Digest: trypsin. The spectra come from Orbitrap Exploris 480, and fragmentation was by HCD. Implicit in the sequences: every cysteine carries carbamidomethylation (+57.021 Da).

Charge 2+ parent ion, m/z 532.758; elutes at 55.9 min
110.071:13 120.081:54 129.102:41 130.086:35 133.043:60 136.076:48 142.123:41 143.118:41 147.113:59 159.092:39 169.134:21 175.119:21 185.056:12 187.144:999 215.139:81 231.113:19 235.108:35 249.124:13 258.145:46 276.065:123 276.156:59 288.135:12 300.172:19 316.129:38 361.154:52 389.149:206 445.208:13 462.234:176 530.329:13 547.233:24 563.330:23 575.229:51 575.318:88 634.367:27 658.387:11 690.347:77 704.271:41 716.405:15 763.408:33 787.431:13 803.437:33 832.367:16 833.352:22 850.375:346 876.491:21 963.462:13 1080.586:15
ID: TICDIWEK
Probability correct: 99%
Theoretical neutral mass: 1063.5008 Da | Explained intensity: 80% | Backbone bonds with an ion: 7 of 7 | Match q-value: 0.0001 | Observed mass: 1063.501 Da | Order not shown by the fragments: none
Identified fragments: 187.144: a2 | 850.375: y6 | 389.149: internal ICD | 462.234: y3 | 276.065: internal CD | 575.318: y4 | 215.139: b2 | 690.347: y5 | 133.043: immonium C(cam) | 276.156: y2 | 147.113: y1 | 575.229: internal CDIW | 258.145: y2-H2O | 129.102: y1-H2O | 159.092: immonium W | 316.129: internal WE | 130.086: y1-NH3 | 833.352: y6-NH3 | 300.172: internal IW | 832.367: y6-H2O | 963.462: y7 | 445.208: y3-NH3 | 288.135: internal WE-CO